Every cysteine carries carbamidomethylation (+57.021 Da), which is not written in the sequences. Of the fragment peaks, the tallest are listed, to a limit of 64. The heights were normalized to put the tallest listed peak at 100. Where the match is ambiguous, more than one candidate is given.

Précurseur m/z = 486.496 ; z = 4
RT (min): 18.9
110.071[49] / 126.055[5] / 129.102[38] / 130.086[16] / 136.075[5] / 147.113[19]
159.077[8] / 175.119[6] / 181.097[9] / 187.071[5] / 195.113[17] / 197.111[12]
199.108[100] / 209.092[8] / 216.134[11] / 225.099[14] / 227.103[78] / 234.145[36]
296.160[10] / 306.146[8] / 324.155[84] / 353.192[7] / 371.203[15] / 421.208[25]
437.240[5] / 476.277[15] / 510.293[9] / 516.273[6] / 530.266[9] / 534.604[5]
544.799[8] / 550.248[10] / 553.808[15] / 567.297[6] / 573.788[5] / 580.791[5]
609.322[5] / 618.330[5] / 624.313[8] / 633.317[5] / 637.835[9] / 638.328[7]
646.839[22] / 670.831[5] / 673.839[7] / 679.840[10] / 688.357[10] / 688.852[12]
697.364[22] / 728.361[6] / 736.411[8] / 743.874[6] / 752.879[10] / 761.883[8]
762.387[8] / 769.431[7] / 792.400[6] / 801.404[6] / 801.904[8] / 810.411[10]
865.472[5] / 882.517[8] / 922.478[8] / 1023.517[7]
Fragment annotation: 110.07 = Imm-H, 129.10 = y1-H2O, 130.09 = y1-NH3, 147.11 = y1, 159.08 = TG internal, 187.07 = GE internal, 195.11 = PP internal, 199.11 = a2, 209.09 = b2-H2O, 216.13 = y2-H2O, 225.10 = SH internal, 227.10 = b2, 234.15 = y2, 296.16 = a3, 306.15 = b3-H2O, 324.16 = b3, 353.19 = y3-H2O, 371.20 = y3, 421.21 = b4, 510.29 = y8++, 544.80 = y9-H2O++, 550.25 = b5, 553.81 = y9++, 609.32 = y10-H2O++, 618.33 = y10++, 637.84 = y11-H2O++, 638.33 = y11-NH3++, 646.84 = y11++, 688.36 = y12-H2O++, 688.85 = y12-NH3++, 697.36 = y12++, 752.88 = y13-H2O++, 761.88 = y13++, 762.39 = y13++ iso1, 769.43 = y6, 801.40 = y14-H2O++, 801.90 = y14-NH3++, 810.41 = y14++, 882.52 = y7
Peptide: PEPPETGESHLRLEHSK (secure, 99%)
PTMs: none
Formula: C83H131N25O29
Intensity explained: 81%
Cleavages seen: 13 of 16
Neutral mass: 1941.955 Da

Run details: Experimental condition: run type: standard. Tandem mass spectra were obtained by HCD. Material: synthetic peptides.